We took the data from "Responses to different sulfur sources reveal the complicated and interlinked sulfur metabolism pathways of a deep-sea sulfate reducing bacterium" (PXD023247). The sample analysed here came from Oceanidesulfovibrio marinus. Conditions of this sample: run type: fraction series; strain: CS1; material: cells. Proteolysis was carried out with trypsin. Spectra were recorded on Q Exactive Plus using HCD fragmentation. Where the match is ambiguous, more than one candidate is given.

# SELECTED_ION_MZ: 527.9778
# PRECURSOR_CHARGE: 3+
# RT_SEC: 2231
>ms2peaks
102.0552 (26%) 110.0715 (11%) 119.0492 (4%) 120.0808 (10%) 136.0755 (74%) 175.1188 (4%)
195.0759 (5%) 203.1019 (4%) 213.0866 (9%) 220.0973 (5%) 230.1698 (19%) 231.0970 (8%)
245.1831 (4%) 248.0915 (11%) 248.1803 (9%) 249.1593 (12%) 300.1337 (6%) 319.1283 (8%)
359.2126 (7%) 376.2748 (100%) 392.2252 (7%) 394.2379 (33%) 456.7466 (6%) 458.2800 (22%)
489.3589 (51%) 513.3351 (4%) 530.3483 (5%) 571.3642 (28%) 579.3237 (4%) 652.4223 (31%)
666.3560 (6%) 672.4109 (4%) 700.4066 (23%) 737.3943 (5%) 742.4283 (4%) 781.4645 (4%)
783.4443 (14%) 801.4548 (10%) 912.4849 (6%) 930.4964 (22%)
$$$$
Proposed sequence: [TMT6plex]-EVLETEYIK[TMT6plex] (confidence 99%)
Theoretical neutral mass: 1580.9067 Da
Precursor mass error: +3.1 ppm
Matched intensity: 75%
Bond coverage: 8 of 8
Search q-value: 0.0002
Species: Oceanidesulfovibrio marinus
Measured neutral mass: 1580.912 Da
Order not shown by the fragments: none
Assigned peaks: immonium E = 102.0552, immonium Y = 136.0755, internal ET-28 = 203.1019, internal ET-18 = 213.0866, intact tag = 230.1698, internal ET = 231.0970, y2^2 = 245.1831, b1 = 359.2126, y1 = 376.2748, b2 = 458.2800, y2 = 489.3589, b3 = 571.3642, y3 = 652.4223, a4 = 672.4109, b4 = 700.4066, y4 = 781.4645, b5-18 = 783.4443, b5 = 801.4548, b6-18 = 912.4849, b6 = 930.4964